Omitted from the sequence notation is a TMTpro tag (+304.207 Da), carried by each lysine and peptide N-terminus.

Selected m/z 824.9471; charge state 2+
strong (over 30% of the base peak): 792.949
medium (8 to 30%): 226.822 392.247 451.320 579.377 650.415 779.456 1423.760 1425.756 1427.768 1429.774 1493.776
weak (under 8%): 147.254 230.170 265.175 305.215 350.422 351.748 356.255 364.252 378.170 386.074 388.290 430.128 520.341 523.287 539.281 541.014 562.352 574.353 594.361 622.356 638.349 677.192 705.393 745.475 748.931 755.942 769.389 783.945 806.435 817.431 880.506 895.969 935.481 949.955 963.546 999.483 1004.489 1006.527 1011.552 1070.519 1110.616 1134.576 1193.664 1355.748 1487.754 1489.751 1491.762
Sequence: SM(+15.99)VMTEAQK (prob. 0.98)
Precursor mass error: -1.5 ppm; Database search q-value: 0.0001
Peak identities: {"451.32": "y1 +K", "579.38": "y2 +Q", "650.42": "y3 +A", "779.46": "y4 +E", "880.51": "y5 +T", "1011.55": "y6 +M", "1110.62": "y7 +V", "392.25": "b1 +S", "539.28": "b2 +M(+15.99)", "638.35": "b3 +V", "769.39": "b4 +M", "999.48": "b6 +TE", "1070.52": "b7 +A", "562.35": "y2-17", "574.35": "b3-64", "705.39": "b4-64", "806.44": "b5-64", "935.48": "b6-64", "1134.58": "b8-64", "364.25": "a1", "792.95": "prec-64(2+)", "305.22": "intact tag"}

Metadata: Digestion: trypsin. Mass spectrometer: Orbitrap Fusion Lumos.